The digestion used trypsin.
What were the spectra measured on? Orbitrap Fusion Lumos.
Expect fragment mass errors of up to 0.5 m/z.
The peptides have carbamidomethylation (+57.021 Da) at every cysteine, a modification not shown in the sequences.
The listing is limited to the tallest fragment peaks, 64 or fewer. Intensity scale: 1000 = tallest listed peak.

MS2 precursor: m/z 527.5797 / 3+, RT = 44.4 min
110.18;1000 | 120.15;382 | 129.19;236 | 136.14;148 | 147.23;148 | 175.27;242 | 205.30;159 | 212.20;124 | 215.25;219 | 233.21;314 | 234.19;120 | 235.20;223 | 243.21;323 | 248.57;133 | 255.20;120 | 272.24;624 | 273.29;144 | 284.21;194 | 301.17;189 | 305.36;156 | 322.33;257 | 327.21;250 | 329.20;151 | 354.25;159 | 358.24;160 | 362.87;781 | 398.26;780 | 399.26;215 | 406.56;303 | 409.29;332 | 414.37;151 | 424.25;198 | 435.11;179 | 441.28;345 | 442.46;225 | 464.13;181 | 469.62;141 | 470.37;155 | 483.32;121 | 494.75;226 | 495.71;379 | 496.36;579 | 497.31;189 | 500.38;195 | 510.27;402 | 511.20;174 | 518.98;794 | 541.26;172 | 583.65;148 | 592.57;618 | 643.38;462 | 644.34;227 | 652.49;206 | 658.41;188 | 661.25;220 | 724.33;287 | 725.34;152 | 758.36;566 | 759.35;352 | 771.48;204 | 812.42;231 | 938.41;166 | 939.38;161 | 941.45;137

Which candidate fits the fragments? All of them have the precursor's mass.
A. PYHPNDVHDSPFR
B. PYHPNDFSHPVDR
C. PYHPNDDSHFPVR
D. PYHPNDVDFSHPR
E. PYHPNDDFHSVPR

Final answer: D, PYHPNDVDFSHPR. Per candidate, the matched b and y ions number 11 for A, 10 for B, 10 for C, 19 for D and 11 for E.

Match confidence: 0.99
Explained peaks: 110.18 (imm(H)), 120.15 (imm(F)), 136.14 (imm(Y)), 175.27 (y1), 205.30 (y3^2), 233.21 (a2), 243.21 (b2-H2O), 255.20 (y2-NH3), 272.24 (y2), 305.36 (b5^2), 322.33 (y5^2), 362.87 (b6^2), 398.26 (b3), 399.26 (b3+i), 409.29 (y3), 441.28 (y11^3), 469.62 (b8^2 or b12^3), 496.36 (y4), 497.31 (y4+i), 592.57 (y10^2), 643.38 (y5), 644.34 (y5+i), 724.33 (b6), 725.34 (b6+i), 758.36 (y6), 759.35 (y6+i), 938.41 (b8)